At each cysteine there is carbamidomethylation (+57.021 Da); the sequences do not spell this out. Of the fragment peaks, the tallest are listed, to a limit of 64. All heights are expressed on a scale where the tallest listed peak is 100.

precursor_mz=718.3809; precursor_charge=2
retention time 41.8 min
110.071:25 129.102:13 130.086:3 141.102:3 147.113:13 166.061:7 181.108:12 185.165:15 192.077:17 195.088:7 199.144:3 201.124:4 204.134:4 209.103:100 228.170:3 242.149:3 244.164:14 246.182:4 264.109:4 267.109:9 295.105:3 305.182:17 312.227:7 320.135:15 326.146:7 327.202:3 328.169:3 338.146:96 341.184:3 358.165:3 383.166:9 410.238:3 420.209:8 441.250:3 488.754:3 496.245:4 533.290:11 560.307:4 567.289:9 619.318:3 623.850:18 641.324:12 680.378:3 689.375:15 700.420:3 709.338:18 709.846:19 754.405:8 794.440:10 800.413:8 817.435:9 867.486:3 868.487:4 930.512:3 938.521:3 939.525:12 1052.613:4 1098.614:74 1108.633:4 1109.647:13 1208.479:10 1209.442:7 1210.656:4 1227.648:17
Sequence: AHEPAIQGVLDTGK (almost certain, 99%)
Theoretical neutral mass: 1434.7467 Da
Precursor mass error: +0.4 ppm
Share of listed intensity explained: 60%
Cleavages seen: 9 of 13
Protein match: Spectrin alpha chain, non-erythrocytic 1 (SPTAN1, Q13813)
Taxon: Homo sapiens
Measured neutral mass: 1434.747 Da
Assigned peaks:
H immonium 110.071
y1-H2O 129.102
y1-NH3 130.086
y1 147.113
a2 181.108
y2 204.134
b2 209.103
internal-IQ 242.149
internal-HE 267.109
y3 305.182
b3-H2O 320.135
b3 338.146
internal-PAIQ 410.238
y4 420.209
y5 533.290
b6 619.318
y7 689.375
y8-NH3 800.413
y8 817.435
y11 1098.614
y12 1227.648

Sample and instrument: The biological source of the sample is Homo sapiens. The sample: method: Q Exactive, LC-MS/MS. Fragmentation was done with HCD.